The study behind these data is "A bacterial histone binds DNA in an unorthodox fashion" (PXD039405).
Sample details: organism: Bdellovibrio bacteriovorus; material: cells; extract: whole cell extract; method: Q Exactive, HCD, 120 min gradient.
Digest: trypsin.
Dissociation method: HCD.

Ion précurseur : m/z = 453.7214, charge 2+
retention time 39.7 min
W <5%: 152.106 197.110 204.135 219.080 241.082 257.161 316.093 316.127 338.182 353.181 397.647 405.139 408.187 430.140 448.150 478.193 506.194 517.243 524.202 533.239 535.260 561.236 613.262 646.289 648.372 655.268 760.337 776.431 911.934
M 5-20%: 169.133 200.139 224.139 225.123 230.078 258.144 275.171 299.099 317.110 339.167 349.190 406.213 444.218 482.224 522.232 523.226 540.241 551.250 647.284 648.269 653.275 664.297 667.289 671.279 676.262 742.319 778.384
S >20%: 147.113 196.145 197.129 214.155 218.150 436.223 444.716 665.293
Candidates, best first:
1) QINDSMAK	secure, 99%
Calculated mass: 905.4277 Da; Explained intensity: 59%; Bond coverage: 7 of 7; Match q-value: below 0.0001; Neutral mass: 905.428 Da
Labelled peaks:
147.113,y1
218.150,y2
349.190,y3
436.223,y4
551.250,y5
665.293,y6
778.384,y7
760.337,b7
200.139,y2-H2O
533.239,y5-H2O
647.284,y6-H2O
648.269,y6-NH3
224.139,b2-H2O
225.123,b2-NH3
338.182,b3-H2O
339.167,b3-NH3
540.241,b5-H2O
671.279,b6-H2O
742.319,b7-H2O
214.155,a2
444.716,parent-H2O(2+)
219.080,internal SM
230.078,internal ND
299.099,internal NDS-H2O
317.110,internal NDS
448.150,internal NDSM